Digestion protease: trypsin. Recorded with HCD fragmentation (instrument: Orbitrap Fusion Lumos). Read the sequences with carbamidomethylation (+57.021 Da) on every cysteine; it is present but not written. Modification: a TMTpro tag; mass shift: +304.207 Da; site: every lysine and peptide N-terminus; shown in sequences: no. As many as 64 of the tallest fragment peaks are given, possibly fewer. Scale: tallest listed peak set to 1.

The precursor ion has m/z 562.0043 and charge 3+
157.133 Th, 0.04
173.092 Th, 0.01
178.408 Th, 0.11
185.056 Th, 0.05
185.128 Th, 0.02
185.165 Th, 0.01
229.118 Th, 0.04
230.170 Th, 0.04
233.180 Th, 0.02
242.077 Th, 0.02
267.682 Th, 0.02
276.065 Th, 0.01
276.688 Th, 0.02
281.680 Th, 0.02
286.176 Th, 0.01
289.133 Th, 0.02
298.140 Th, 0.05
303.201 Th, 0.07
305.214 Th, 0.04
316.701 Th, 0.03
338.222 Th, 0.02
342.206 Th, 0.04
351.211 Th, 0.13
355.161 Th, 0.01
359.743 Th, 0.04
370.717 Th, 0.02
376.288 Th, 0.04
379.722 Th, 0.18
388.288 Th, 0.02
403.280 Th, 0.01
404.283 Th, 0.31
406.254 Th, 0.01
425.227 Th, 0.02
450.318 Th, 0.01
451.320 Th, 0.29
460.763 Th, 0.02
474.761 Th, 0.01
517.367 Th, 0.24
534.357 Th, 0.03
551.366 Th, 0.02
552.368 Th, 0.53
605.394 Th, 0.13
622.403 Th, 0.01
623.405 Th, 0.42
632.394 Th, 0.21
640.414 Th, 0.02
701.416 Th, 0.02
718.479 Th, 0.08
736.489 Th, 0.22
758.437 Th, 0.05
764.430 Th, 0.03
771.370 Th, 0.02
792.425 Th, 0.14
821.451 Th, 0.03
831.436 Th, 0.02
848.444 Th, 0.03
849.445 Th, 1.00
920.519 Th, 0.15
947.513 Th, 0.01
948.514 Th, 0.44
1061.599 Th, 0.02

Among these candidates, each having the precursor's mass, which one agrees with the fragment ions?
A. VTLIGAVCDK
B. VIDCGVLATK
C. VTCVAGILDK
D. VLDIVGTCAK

The peptide is VIDCGVLATK (B). Ion types: b and y; matched: 2 for A, 12 for B, 3 for C and 4 for D.

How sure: 0.99
Peaks accounted for: {"y1": 451.320, "y2": 552.368, "y2²⁺": 276.688, "y3": 623.405, "y4": 736.489, "b1": 404.283, "b2": 517.367, "b3": 632.394, "b4": 792.425, "b5": 849.445, "b6": 948.514, "b7": 1061.599, "y2-H2O": 534.357, "y2-H2O²⁺": 267.682, "y3-H2O": 605.394, "y3-H2O²⁺": 303.201, "y4-H2O": 718.479, "y4-H2O²⁺": 359.743, "b5-H2O": 831.436, "a1": 376.288, "a4": 764.430, "a5": 821.451, "a6": 920.519, "LA-CO internal": 157.133, "AT internal": 173.092, "LA internal": 185.128, "ID internal": 229.118, "DC internal": 276.065, "LAT internal": 286.176, "intact tag": 305.214}